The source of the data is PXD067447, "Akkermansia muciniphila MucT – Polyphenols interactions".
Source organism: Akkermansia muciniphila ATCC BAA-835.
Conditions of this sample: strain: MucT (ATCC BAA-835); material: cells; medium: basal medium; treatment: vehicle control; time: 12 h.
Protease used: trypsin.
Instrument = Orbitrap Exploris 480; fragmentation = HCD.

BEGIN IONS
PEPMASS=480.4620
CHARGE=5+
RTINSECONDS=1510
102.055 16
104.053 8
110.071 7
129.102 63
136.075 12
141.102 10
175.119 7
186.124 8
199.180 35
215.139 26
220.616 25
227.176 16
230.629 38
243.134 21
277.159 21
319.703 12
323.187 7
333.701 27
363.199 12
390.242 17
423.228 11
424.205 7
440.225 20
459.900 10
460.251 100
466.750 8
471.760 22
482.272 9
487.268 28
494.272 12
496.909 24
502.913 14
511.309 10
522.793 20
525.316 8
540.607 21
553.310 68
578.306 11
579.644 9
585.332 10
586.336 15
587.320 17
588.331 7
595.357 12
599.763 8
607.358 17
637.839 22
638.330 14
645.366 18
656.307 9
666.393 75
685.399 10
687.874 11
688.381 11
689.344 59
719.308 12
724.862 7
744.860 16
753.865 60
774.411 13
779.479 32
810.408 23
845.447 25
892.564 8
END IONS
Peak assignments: no ion series assigned
Peptide call: no peptide assigned
Observed mass: 2397.274 Da